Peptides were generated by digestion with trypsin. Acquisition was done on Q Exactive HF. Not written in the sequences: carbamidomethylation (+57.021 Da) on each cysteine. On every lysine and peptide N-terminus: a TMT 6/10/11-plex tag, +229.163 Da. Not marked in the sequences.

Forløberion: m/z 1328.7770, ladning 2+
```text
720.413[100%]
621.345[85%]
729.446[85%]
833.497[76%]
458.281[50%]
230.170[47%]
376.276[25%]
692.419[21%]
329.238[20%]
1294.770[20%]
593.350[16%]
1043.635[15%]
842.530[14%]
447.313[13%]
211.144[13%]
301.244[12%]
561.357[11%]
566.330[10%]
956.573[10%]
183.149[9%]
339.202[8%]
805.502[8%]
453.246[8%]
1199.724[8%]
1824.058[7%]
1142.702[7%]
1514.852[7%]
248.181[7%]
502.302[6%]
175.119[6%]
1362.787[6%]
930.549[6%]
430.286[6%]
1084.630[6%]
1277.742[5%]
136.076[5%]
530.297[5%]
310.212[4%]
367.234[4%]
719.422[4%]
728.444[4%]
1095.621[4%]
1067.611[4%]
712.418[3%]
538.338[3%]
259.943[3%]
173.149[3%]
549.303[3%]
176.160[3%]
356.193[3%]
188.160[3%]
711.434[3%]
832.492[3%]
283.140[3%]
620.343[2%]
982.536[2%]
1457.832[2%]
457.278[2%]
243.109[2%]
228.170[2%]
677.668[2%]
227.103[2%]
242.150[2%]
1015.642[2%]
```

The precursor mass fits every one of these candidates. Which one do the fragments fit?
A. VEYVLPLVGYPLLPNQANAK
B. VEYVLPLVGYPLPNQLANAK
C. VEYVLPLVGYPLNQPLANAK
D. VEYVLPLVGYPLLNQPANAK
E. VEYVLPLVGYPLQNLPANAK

VEYVLPLVGYPLQNLPANAK, candidate E.

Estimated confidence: very strong
Fragment assignments: 720.413 [b4]; 621.345 [b3]; 729.446 [y5]; 833.497 [b5]; 458.281 [b2]; 230.170 [cleaved tag]; 376.276 [y1]; 692.419 [a4]; 329.238 [b1]; 1294.770 [y10]; 593.350 [a3]; 1043.635 [b7]; 842.530 [y6]; 447.313 [y2]; 211.144 [internal LP]; 301.244 [a1]; 561.357 [y3]; 566.330 [internal PLQNL]; 956.573 [y7]; 183.149 [internal LP-CO]; 339.202 [internal PLQ]; 805.502 [a5]; 453.246 [internal PLQN]; 1199.724 [b9]; 1824.058 [y15]; 1142.702 [b8]; 1514.852 [y12]; 1362.787 [b10]; 930.549 [b6]; 430.286 [a2]; 1084.630 [y8]; 1277.742 [y10-NH3]; 136.076 [immonium Y]; 530.297 [internal PLVGY]; 310.212 [internal VLP]; 367.234 [internal PLVG]; 1067.611 [y8-NH3]; 712.418 [y5-NH3]; 356.193 [internal LQN]; 283.140 [internal PAN]; 1457.832 [y11]; 243.109 [internal QN]; 242.150 [internal LQ]; 1015.642 [a7]